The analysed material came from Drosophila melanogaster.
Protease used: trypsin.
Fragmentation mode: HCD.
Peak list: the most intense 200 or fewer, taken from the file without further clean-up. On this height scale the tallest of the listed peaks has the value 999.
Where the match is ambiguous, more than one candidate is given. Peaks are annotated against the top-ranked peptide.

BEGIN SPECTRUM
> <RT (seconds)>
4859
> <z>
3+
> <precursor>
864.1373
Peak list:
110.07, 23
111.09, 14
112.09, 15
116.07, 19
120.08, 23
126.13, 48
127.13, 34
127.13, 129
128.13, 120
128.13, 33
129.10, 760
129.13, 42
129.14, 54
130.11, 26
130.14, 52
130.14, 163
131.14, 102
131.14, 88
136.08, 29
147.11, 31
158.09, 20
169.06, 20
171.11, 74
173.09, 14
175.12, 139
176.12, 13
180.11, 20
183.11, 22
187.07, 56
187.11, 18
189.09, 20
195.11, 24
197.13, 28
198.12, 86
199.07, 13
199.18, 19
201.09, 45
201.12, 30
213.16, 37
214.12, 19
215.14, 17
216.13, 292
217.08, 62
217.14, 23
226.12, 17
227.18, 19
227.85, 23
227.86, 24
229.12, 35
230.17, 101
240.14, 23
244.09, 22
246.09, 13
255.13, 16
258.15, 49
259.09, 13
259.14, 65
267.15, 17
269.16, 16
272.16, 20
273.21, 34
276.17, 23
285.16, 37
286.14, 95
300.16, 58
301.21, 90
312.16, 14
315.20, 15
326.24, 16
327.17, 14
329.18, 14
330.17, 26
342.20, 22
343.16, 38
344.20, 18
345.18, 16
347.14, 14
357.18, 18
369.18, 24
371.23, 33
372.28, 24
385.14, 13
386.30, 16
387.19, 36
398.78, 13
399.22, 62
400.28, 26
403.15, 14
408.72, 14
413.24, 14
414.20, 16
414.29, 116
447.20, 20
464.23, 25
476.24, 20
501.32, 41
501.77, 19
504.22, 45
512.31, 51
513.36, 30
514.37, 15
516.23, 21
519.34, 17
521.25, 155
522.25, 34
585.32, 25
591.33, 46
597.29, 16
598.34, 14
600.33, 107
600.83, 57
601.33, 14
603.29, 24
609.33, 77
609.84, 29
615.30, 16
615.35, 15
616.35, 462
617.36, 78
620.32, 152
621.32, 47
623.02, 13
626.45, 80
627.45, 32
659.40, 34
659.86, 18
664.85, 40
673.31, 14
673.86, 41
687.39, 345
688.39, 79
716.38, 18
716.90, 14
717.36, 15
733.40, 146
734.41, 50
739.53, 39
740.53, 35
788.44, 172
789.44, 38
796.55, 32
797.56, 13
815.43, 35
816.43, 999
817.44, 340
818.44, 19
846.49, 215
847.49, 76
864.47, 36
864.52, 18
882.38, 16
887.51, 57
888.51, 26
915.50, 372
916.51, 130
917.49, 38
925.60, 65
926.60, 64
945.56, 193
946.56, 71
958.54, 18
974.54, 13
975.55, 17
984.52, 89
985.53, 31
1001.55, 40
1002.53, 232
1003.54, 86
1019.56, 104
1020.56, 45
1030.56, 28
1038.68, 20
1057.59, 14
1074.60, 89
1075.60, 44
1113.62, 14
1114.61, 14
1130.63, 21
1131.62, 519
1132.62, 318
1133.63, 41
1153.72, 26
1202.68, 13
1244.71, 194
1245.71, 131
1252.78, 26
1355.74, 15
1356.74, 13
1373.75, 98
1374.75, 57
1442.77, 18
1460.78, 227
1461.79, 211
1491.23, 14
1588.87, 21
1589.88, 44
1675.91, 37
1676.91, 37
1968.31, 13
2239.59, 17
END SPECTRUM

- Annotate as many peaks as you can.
  175.12 = y1+ +R | 276.17 = y2+ +T | 464.23 = y4+ +GM | 521.25 = y5+ +G | 620.32 = y6+ +V | 733.40 = y7+ +L | 846.49 = y8+ +L | 945.56 = y9+ +V | 1074.60 = y10+ +E | 1131.62 = y11+ +G | 1244.71 = y12+ +I | 1373.75 = y13+ +E | 1460.78 = y14+ +S | 272.16 = b3+ +ALS | 387.19 = b4+ +D | 1130.63 = b9+ | 609.33 = b10++ +S | 673.86 = b11++ +E | 158.09 = y1-NH3+ | 259.14 = y2-NH3+ | 447.20 = y4-NH3+ | 504.22 = y5-NH3+ | 603.29 = y6-NH3+ | 716.38 = y7-NH3+ | 1355.74 = y13-H2O+ | 369.18 = b4-H2O+ | 600.33 = b10-H2O++ | 664.85 = b11-H2O++ | 1442.77 = b12-NH3+ | 214.12 = int. VGG | 246.09 = int. GGM | 286.14 = int. GEV | 300.16 = int. AEV | 312.16 = int. SEI-H2O | 326.24 = int. VLL | 330.17 = int. SEI | 342.20 = int. EVL | 347.14 = int. GGMT | 399.22 = int. IGEV | 403.15 = int. SDAE | 112.09 = R-NH3 immonium | 230.17 = tag ion | 126.13 = reporter ion | 127.13 = reporter ion | 127.13 = reporter ion | 128.13 = reporter ion | 128.13 = reporter ion | 129.13 = reporter ion | 129.14 = reporter ion | 130.14 = reporter ion | 130.14 = reporter ion | 131.14 = reporter ion | 131.14 = reporter ion | 176.12 = y1+ isotope | 522.25 = y5+ isotope | 600.83 = b10-H2O++ isotope | 601.33 = b10-H2O++ 2nd isotope | 609.84 = b10++ isotope | 621.32 = y6+ isotope | 734.41 = y7+ isotope | 847.49 = y8+ isotope | 946.56 = y9+ isotope | 1075.60 = y10+ isotope | 1132.62 = y11+ isotope | 1133.63 = y11+ 2nd isotope | 1245.71 = y12+ isotope | 1356.74 = y13-H2O+ isotope | 1374.75 = y13+ isotope | 1461.79 = y14+ isotope

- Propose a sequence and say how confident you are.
  ALSDAEVSK[+229.1629]SEIGEVLLVGGMTR
Match probability: 99%
Alternative assignments: -

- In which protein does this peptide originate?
  Heat shock 70 kDa protein cognate 5 (Hsc70-5, P29845), residues 369 to 391.

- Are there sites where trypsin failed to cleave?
  1 missed, following K9.

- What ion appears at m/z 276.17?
  m/z 276.17, ion y2+, the last 2 residues (TR), charge 1+.

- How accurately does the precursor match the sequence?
  Error in ppm: +0.5 (calculated m/z 864.1368).